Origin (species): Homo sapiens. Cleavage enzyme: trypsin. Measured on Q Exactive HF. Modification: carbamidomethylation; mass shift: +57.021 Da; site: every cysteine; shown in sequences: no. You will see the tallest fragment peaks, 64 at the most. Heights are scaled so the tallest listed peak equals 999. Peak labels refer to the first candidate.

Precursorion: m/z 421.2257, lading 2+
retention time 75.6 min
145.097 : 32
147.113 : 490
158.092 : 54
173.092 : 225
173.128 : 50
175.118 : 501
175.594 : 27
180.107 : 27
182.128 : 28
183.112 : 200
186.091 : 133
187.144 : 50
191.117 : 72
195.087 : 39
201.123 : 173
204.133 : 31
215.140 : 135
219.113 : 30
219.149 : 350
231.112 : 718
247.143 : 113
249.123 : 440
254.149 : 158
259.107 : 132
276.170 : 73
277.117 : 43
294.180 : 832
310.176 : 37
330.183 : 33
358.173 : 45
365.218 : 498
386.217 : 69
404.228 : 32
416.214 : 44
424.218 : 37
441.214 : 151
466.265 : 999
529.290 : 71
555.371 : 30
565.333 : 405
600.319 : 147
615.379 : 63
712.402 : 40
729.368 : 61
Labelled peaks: 145.097 -> internal TA-CO; 147.113 -> y1; 173.092 -> internal TA; 173.128 -> internal VT-CO; 183.112 -> internal VT-H2O; 191.117 -> internal AF-CO; 201.123 -> internal VT; 219.113 -> internal AF; 219.149 -> internal FV-CO; 247.143 -> internal FV; 249.123 -> a2; 259.107 -> b2-H2O; 276.170 -> y2-H2O; 277.117 -> b2; 294.180 -> y2; 358.173 -> b3-H2O; 365.218 -> y3; 466.265 -> y4; 565.333 -> y5; 712.402 -> y6
Leading candidate: EFVTAFK - confident, 99%
Modifications: none | Backbone bonds with an ion: 6 of 6 | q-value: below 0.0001 | Source protein: Protein disulfide-isomerase A4 (PDIA4, P13667) | Protein's organism: Homo sapiens | Neutral mass: 840.437 Da | Order not shown by the fragments: none